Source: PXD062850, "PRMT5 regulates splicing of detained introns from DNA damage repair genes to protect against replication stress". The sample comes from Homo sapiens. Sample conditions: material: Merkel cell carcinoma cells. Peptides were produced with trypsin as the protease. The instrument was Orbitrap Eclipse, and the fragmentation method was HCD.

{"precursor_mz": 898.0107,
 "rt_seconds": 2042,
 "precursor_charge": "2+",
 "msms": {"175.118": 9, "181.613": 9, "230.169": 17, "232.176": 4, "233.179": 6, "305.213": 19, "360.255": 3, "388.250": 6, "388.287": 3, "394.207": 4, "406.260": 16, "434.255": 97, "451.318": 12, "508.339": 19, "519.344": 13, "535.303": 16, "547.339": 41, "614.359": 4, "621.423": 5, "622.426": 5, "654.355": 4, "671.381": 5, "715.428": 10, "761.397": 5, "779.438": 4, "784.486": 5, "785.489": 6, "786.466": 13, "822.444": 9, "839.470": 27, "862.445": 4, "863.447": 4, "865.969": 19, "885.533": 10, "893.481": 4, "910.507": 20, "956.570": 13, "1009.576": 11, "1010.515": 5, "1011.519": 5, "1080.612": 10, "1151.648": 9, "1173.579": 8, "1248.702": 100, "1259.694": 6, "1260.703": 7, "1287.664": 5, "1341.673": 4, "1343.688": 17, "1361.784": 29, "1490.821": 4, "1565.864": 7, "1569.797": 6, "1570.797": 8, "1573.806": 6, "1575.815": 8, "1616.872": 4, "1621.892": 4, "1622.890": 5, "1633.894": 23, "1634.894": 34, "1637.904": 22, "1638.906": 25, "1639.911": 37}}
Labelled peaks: [(175.118, "y1"), (305.213, "intact tag"), (394.207, "internal PAGPA"), (406.260, "a1"), (434.255, "b1"), (519.344, "a2"), (547.339, "b2"), (614.359, "y6"), (654.355, "y7-NH3"), (671.381, "y7"), (715.428, "b4"), (786.466, "b5"), (822.444, "y9-NH3"), (839.470, "y9"), (885.533, "b6"), (893.481, "y10-NH3"), (910.507, "y10"), (956.570, "b7"), (1009.576, "y11"), (1080.612, "y12"), (1151.648, "y13"), (1248.702, "y14"), (1361.784, "y15")]
Assignment: (tmtpro)-ELPAAVAPAGPASLAR, 0.90
Molecular formula: C74[13C]7H136N20[15N]2O23
Protein: 6-phosphogluconolactonase (PGLS, O95336)
Organism: Homo sapiens
Neutral mass: 1794.007 Da